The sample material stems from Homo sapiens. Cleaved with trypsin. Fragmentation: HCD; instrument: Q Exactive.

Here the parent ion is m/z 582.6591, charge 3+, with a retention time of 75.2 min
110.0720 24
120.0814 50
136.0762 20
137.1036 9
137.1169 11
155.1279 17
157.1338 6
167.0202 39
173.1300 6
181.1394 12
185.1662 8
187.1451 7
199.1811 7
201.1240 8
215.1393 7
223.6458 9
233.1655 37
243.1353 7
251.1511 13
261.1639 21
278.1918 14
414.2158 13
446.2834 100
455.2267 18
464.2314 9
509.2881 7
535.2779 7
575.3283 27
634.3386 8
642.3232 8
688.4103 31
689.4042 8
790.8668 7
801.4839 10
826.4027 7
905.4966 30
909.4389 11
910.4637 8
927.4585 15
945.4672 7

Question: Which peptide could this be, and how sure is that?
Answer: IHYLDTTTLIEPAPR(+6) [very strong]

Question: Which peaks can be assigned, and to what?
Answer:
181.14 y1
278.19 y2
446.28 y4
223.65 y4^2
575.33 y5
688.41 y6
801.48 y7
251.15 b2
414.22 b3
642.32 b5
945.47 b8
261.16 y2-NH3
509.29 b4-H2O
826.40 b7-H2O
927.46 b8-H2O
464.23 b8-H2O^2
187.15 internal-TL-CO
215.14 internal-TL
243.14 internal-IE
110.07 Imm-H
136.08 Imm-Y

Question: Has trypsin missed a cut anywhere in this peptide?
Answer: No site was missed.